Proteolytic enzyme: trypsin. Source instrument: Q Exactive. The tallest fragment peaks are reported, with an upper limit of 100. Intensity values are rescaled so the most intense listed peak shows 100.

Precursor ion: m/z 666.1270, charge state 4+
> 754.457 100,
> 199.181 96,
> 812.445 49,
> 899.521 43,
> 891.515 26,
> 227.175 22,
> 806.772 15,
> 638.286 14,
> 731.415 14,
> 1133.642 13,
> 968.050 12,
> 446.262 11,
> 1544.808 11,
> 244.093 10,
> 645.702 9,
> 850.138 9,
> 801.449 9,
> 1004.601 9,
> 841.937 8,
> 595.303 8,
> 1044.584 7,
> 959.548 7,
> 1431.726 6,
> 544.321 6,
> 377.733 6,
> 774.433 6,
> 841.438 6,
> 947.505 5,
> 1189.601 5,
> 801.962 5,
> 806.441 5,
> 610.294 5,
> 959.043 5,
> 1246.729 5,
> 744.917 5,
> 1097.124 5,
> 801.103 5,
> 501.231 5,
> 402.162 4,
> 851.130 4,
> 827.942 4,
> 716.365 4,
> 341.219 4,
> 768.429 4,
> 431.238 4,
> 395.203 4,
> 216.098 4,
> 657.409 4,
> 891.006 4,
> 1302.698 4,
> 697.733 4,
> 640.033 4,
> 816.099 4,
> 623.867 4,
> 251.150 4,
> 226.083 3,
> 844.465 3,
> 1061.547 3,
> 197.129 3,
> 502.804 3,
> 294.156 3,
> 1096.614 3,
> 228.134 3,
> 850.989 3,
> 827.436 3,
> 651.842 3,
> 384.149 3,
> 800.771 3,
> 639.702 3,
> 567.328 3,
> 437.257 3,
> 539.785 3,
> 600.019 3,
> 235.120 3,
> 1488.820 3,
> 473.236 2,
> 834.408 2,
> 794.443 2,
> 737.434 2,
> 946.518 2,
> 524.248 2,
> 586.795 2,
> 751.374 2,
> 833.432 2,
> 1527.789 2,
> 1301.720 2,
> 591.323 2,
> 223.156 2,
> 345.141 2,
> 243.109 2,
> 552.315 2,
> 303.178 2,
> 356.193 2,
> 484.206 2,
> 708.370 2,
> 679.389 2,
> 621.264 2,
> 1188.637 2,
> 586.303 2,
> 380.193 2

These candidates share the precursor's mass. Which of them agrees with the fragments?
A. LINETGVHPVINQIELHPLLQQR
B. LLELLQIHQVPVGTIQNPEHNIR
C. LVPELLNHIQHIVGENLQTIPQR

Selected: A, LINETGVHPVINQIELHPLLQQR.

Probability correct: 0.99
Assigned peaks: 754.457 [y6]; 199.181 [a2]; 812.445 [y21+++]; 899.521 [y15++]; 891.515 [y7]; 227.175 [b2]; 731.415 [y19+++]; 1133.642 [y9]; 968.050 [y16++]; 446.262 [y7++]; 244.093 [int(NE)]; 645.702 [y16+++]; 850.138 [y22+++]; 1004.601 [y8]; 959.548 [y16-H2O++ iso1]; 544.321 [y4]; 377.733 [y6++]; 774.433 [y20+++]; 959.043 [y16-H2O++]; 1246.729 [y10]; 744.917 [y12++]; 1097.124 [y19++ iso1]; 402.162 [int(NETG)]; 341.219 [b3]; 431.238 [y3]; 395.203 [int(TGVH)]; 216.098 [int(NE-CO)]; 657.409 [y5]; 891.006 [y15-NH3++]; 697.733 [y18+++]; 623.867 [y10++]; 251.150 [int(LH)]; 226.083 [int(NE-H2O)]; 197.129 [int(PV)]; 502.804 [y8++]; 294.156 [int(GVH)]; 1096.614 [y19++]; 228.134 [int(IN)]; 850.989 [y14++]; 567.328 [y9++]; 600.019 [y15+++]; 235.120 [int(HP)]; 1488.820 [y12]; 737.434 [y6-NH3]; 223.156 [int(LH-CO)]; 345.141 [int(NET)]; 243.109 [int(NQ)]; 552.315 [int(PVINQ)]; 303.178 [y2]; 356.193 [int(INQ)]; 679.389 [y11-NH3++]; 380.193 [int(ELH)]